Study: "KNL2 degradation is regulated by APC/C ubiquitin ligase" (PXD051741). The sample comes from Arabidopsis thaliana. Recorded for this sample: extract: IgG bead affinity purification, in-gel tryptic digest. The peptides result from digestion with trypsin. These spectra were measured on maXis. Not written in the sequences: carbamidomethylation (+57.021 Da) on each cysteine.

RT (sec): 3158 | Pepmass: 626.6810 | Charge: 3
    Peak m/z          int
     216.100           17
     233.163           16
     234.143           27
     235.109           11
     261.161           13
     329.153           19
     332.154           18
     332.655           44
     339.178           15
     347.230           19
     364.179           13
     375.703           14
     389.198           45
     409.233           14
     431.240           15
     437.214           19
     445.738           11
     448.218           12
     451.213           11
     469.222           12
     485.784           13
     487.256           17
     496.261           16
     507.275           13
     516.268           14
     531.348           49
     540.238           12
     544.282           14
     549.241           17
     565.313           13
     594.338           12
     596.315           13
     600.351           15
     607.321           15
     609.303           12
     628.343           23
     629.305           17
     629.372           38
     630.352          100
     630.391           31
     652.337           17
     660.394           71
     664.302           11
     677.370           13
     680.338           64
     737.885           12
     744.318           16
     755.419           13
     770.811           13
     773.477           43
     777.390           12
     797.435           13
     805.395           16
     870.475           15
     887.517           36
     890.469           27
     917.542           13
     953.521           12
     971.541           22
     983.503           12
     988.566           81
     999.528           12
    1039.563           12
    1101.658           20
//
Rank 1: DKHADIPITNLEALLSK
Chance of being right: 0.99
Modified residues: none; Calculated mass: 1877.0258 Da; Intensity explained: 47%; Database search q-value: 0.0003; Observed mass: 1877.021 Da; Order not shown by the fragments: D1-I6, A13-L14, S16-K17
Peak labels: 234.143 (y(2)) | 332.154 (b(6)-NH3++) | 347.230 (y(3)) | 389.198 (b(7)++) | 437.214 (internal HADI) | 445.738 (b(8)++) | 485.784 (y(9)-H2O++) | 487.256 (b(9)-H2O++) | 496.261 (b(9)++) | 531.348 (y(5)) | 544.282 (b(10)-H2O++) | 549.241 (b(5)-H2O) | 652.337 (a(6)) | 660.394 (y(6)) | 680.338 (b(6)) | 773.477 (y(7)) | 777.390 (b(7)) | 887.517 (y(8)) | 890.469 (b(8)) | 971.541 (y(9)-NH3) | 988.566 (y(9)) | 1101.658 (y(10))